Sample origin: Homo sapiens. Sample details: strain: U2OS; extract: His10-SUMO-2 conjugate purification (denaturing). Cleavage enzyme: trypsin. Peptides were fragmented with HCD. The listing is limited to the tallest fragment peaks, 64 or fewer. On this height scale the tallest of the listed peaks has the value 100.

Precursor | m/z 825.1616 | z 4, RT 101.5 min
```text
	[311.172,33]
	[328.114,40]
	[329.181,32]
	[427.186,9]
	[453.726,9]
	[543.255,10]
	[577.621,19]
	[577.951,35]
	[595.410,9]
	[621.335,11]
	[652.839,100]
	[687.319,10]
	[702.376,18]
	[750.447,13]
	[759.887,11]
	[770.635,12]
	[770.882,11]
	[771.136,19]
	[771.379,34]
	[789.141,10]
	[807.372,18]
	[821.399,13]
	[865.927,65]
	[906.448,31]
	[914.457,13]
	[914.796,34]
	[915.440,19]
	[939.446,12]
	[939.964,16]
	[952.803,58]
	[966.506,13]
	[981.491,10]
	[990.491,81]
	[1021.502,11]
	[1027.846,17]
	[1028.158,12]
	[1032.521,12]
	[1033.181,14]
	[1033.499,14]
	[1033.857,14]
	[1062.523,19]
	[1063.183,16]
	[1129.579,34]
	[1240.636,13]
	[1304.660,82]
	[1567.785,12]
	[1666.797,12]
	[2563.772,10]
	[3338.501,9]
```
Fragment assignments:
| m/z | ion |
|---|---|
| 652.839 | y11++ |
| 1304.660 | y11 |
| 990.491 | y26+++ |
| 865.927 | y15++ |
| 952.803 | y25+++ |
| 328.114 | int PDD |
| 577.951 | y15+++ isotope |
| 1129.579 | y20++ |
| 914.796 | y24+++ isotope |
| 311.172 | b3-H2O |
| 329.181 | b3 |
| 906.448 | y7 |
| 577.621 | y15+++ |
| 702.376 | y12++ |
| 1033.181 | y27+++ |
| 914.457 | y24+++ |
| 1567.785 | b14 |
| 939.446 | y16++ |
| 759.887 | y13++ |
| 427.186 | int PDDV |
| 453.726 | y7++ |
ID: LSQLDSC(+57.02)VHPVLAFPDDVPTSLHFQSM(+15.99)LK, probability 90%
PTMs: carbamidomethylation on C7 and oxidation on M27; Elemental formula: C147H229N37O45S2; Mass error: -1.1 ppm; Cleavages seen: 11 of 28; Protein match: KAT8 regulatory NSL complex subunit 1 (KANSL1, Q7Z3B3); Organism: Homo sapiens; Observed mass: 3296.617 Da; Order not shown by the fragments: L1-S2, S6-H9, P10-A13, P15-D16, P19-L22, H23-K29